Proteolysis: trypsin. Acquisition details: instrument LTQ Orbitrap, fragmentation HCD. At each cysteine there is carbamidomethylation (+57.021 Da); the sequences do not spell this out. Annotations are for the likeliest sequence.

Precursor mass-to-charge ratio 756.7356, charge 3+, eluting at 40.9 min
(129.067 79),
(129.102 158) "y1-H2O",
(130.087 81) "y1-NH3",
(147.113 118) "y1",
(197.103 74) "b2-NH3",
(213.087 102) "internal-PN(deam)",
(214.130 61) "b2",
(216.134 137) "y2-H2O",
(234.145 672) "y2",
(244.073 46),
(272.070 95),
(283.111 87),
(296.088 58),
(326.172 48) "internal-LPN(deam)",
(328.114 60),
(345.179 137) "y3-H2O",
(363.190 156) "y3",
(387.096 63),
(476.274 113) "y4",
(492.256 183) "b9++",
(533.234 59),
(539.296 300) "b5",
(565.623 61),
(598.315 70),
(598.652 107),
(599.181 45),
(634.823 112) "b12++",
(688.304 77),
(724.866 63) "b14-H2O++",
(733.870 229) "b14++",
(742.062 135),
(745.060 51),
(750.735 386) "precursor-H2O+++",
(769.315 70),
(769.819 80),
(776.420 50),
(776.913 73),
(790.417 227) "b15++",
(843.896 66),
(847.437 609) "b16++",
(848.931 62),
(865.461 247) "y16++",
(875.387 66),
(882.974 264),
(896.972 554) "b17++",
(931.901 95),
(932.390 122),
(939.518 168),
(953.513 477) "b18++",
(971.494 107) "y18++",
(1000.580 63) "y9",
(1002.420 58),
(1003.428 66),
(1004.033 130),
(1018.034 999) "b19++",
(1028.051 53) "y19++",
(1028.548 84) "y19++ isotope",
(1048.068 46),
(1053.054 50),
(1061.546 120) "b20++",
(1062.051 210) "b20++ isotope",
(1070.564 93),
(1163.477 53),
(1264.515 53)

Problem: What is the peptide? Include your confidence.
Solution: {"GRLPN(deam)NSSRPSTPTINVLESK": "98%"}

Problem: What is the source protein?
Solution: Histone-lysine N-methyltransferase EZH2 (EZH2, Q15910), residues 356 to 376.

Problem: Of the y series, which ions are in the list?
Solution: y1, y2, y3, y4, y9, y16, y18 and y19.